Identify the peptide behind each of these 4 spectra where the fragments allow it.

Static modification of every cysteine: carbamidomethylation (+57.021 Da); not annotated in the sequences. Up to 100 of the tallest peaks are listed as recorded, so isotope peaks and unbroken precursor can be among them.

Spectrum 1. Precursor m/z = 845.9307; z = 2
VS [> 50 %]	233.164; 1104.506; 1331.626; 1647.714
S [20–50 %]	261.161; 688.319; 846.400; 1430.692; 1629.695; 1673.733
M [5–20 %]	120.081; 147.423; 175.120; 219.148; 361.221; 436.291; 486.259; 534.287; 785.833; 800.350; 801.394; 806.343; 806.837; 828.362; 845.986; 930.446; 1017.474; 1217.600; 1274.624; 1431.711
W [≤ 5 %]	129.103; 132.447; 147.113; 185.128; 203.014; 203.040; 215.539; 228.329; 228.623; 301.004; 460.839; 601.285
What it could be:
#1 IFVGGLSSEISDD[Dehydrated]EIK: weak
#2 IFVGGLSSEISDDE[Dehydrated]IK: very weak
#3 IFVGGLSSEISD[Dehydrated]DEIK: very weak
Interpreted peaks, assuming the first: imm F = 120.081; y1-H2O = 129.103; y1 = 147.113; a2 = 233.164; b2 = 261.161; y4 = 486.259; y5 = 601.285; y6 = 688.319; y7 = 801.394; y8 = 930.446; y9 = 1017.474; y10 = 1104.506; y11 = 1217.600; y12 = 1274.624; y13 = 1331.626; y14 = 1430.692

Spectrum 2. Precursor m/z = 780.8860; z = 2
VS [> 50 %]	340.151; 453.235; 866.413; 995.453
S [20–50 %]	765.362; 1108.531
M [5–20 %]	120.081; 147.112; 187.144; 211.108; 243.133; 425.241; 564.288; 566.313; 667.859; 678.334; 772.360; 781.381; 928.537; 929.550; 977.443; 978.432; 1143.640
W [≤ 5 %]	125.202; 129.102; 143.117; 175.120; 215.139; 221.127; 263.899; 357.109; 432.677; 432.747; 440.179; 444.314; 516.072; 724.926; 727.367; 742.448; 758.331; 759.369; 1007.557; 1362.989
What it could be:
#1 LN[Ammonia-loss]ELLETSNFQNR: moderate
Interpreted peaks: imm F = 120.081; y1 = 175.120; b2 = 211.108; int. EL-CO = 215.139; int. EL = 243.133; b3 = 340.151; a4 = 425.241; b4 = 453.235; y4 = 564.288; b5 = 566.313; y5 = 678.334; y6 = 765.362; y7 = 866.413; y8-H2O = 977.443; y8-NH3 = 978.432; y8 = 995.453; y9 = 1108.531

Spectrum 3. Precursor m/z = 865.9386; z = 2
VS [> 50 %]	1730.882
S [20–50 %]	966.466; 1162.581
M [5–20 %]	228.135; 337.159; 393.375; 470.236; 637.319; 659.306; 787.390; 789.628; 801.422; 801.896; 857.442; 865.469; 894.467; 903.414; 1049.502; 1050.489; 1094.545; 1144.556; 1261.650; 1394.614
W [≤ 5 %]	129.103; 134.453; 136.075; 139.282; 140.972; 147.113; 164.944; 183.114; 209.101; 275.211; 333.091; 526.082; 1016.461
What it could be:
#1 LNNQVLFDKPTYEK plus a sodium ion in place of a proton (+21.982 Da), site not determined: strong
Interpreted peaks: y1-H2O = 129.103; imm Y = 136.075; y1 = 147.113; b2 = 228.135; b4 = 470.236; y5 = 637.319; b8 = 966.466; y8 = 1049.502; y9-H2O = 1144.556; y9 = 1162.581; y10 = 1261.650; parent = 1730.882

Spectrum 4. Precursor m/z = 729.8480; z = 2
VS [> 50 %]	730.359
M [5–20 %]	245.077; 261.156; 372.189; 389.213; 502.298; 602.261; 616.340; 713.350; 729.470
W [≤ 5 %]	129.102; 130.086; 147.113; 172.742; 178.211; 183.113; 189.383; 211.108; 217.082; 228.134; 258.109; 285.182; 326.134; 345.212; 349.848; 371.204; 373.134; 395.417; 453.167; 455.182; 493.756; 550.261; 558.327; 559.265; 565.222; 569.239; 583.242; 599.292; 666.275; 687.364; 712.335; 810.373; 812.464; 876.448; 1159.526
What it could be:
#1 [Glu->pyro-Glu]-EVDEQM[Oxidation]LNIQNK: moderate
Interpreted peaks: y1-H2O = 129.102; y1-NH3 = 130.086; y1 = 147.113; a2 = 183.113; b2 = 211.108; int. DE-CO = 217.082; int. LN = 228.134; int. DE = 245.077; int. EQ = 258.109; y2 = 261.156; b3 = 326.134; y3-H2O = 371.204; y3-NH3 = 372.189; int. DEQ = 373.134; y3 = 389.213; b4 = 455.182; y4 = 502.298; b5-H2O = 565.222; b5 = 583.242; y5 = 616.340; b6-CH4SO = 666.275; y7-CH4SO = 812.464; y7 = 876.448

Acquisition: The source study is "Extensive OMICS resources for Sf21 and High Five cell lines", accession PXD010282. Species listed for the study: Spodoptera frugiperda and Trichoplusia ni. Digested with trypsin. Charge deconvolution was applied to those fragments whose charge was readable.